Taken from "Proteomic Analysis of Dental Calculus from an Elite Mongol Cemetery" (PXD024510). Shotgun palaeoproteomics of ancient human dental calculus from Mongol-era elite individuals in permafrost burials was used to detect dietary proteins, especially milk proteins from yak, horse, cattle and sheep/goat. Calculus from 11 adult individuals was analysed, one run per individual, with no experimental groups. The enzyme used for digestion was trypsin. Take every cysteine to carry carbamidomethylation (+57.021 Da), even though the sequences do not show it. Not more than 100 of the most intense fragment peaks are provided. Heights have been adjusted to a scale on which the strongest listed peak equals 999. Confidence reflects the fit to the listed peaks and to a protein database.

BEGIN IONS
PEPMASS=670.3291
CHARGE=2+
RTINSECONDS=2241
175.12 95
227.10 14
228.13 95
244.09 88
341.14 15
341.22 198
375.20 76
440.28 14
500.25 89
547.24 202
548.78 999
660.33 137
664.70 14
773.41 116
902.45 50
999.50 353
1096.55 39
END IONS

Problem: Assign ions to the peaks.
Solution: 175.12 [y1 +R]; 375.20 [y3 +AE]; 547.24 [y5 +GN(deam)]; 660.33 [y6 +I]; 773.41 [y7 +L]; 902.45 [y8 +Q(deam)]; 999.50 [y9 +P]; 500.25 [y9(2+)]; 1096.55 [y10 +P]; 548.78 [y10(2+)]; 244.09 [b3 +AGD]; 341.14 [b4 +P]; 227.10 [int(PQ(deam))]

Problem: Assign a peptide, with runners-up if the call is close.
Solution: AGDPPQ(deam)LIGN(deam)AER
Estimated confidence: 99%
Could also be: none

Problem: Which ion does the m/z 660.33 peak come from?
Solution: Ion y6 is the peak at m/z 660.33: the last 6 residues (IGNAER), charge 1+.

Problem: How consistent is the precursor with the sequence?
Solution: The mass error is +1.6 ppm, as the calculated m/z is 670.3281.